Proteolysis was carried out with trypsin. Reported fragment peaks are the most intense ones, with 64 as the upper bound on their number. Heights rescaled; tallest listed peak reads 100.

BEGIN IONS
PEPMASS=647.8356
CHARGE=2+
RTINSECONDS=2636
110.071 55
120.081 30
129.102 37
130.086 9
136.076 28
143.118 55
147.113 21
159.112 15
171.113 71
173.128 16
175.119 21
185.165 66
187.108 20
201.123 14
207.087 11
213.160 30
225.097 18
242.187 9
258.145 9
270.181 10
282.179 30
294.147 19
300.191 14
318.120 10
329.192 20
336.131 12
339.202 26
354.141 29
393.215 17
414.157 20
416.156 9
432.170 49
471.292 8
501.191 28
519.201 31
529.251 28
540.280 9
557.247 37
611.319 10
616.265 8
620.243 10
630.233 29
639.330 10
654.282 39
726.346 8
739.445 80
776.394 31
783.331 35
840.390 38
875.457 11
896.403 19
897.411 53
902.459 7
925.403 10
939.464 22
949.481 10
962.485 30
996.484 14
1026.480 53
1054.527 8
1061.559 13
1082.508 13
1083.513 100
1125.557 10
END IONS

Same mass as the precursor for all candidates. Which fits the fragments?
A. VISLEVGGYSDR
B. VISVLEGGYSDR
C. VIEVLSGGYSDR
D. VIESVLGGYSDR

Option B.

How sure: almost certain
Identified fragments: immonium Y at 136.076 | y1 at 175.119 | a2 at 185.165 | b2 at 213.160 | b3-H2O at 282.179 | b3 at 300.191 | precursor-NH3²⁺ at 639.330 | y6 at 654.282 | y7 at 783.331 | y8 at 896.403 | y10 at 1082.508
Apparently also in the isolation window: AVVSVNDAFVM[+15.9949]K, 2+, precursor 648.34. Ions: y1 at 147.113 | b2 at 171.113 | b3 at 270.181 | y2 at 294.147 | y3 at 393.215 | y4 at 540.280 | y5 at 611.319 | y6 at 726.346 | y7 at 840.390 | y8 at 939.464 | y10 at 1125.557